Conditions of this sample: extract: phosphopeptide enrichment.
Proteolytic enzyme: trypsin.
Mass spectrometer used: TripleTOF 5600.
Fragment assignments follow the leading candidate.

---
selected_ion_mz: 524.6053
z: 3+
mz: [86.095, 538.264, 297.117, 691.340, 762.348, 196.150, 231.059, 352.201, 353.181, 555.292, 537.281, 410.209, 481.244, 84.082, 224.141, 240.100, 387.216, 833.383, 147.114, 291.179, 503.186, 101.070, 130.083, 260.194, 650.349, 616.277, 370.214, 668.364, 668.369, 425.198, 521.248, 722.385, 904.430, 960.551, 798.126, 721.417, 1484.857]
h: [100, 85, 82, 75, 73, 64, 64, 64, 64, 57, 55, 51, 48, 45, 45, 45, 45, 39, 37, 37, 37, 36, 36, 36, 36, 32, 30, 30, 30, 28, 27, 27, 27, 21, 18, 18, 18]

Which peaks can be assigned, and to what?
y1 +K at 147.114, y2 +L at 260.194, y7 at 762.348, y9 +AA at 904.430, y14++ at 722.385, b3 +QLQ at 370.214, b5 +QG at 555.292, b6 +L at 668.369, b2-H2O at 224.141, b3-H2O at 352.201, b3-NH3 at 353.181, b4-NH3 at 481.244, b5-H2O at 537.281, b5-NH3 at 538.264, a1 at 101.070, DD internal at 231.059, Imm-K-NH3 at 84.082, Imm-L/I at 86.095

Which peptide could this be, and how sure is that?
QLQQGLAAASDDNLK
Estimated probability: 99%

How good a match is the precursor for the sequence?
Calculated m/z: 524.6056; error: -0.7 ppm.

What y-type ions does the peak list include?
y1, y2, y7, y9 and y14.

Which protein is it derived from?
Ancillary SecYEG translocon subunit (KPZU09_74410, A0A060VQY9), residues 132 to 146 (not unique: other genes encoding it, 8).